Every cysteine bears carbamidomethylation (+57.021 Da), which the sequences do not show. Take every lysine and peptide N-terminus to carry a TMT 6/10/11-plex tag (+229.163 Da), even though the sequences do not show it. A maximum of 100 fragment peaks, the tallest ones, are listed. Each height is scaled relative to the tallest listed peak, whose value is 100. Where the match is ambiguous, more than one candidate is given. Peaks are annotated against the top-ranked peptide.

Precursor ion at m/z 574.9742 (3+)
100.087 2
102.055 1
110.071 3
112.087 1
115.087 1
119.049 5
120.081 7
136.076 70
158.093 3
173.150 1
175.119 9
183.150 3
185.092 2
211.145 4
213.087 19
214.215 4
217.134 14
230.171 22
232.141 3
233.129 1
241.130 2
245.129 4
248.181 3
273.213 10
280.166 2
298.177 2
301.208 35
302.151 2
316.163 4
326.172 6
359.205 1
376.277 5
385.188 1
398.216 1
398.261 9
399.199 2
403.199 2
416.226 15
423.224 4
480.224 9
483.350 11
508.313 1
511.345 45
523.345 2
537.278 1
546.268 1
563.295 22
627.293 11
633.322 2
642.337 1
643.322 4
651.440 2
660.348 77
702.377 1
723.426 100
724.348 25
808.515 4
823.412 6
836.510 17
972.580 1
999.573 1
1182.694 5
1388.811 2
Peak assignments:
112.087: R-NH3 immonium
120.081: F immonium
136.076: Y immonium
158.093: y1-NH3
175.119: y1
183.150: PL-CO internal
185.092: PD-CO internal
211.145: PL internal
213.087: PD internal
217.134: PF-CO internal
230.171: intact tag
245.129: PF internal
273.213: a1
301.208: b1
302.151: PFG internal
326.172: LPD internal
359.205: y3-CH4SO
398.261: b2
403.199: PFGT internal
416.226: y4-CH4SO
423.224: PLPD internal
480.224: y4
483.350: a3
511.345: b3
563.295: y5-CH4SO
627.293: y5
660.348: y6-CH4SO
723.426: b5
724.348: y6
808.515: a6
823.412: y7-CH4SO
836.510: b6
999.573: b7
Suggested sequence: APLPDLYPFGTM(ox)R
Est. probability: 99%
Modifications: oxidation on M12; Formula: C77[13C]4H124N17[15N]O21S; Theoretical neutral mass: 1721.9014 Da; Precursor error: -0.3 ppm; Backbone bonds with an ion: 9 of 12; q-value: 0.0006; Protein: Probable ATP-dependent RNA helicase DDX17 (DDX17, Q92841); Position in protein: 69-81; Taxon: Homo sapiens

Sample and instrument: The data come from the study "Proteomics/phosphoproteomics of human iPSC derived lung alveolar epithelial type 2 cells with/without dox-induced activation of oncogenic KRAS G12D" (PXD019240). Material from Homo sapiens was analysed. Sample conditions: strain: iPSC line with NKX2-1 GFP and SFTPC tdTomato reporters; material: iPSC-derived alveolar epithelial type 2 cells; genotype: doxycycline-inducible KRAS G12D in AAVS1; extract: whole proteome; tmt mix: doxycycline vs vehicle. Peptides were produced with trypsin as the protease. For these measurements the instrument was Q Exactive HF-X. The software merged each recognised isotope cluster into one peak at charge 1.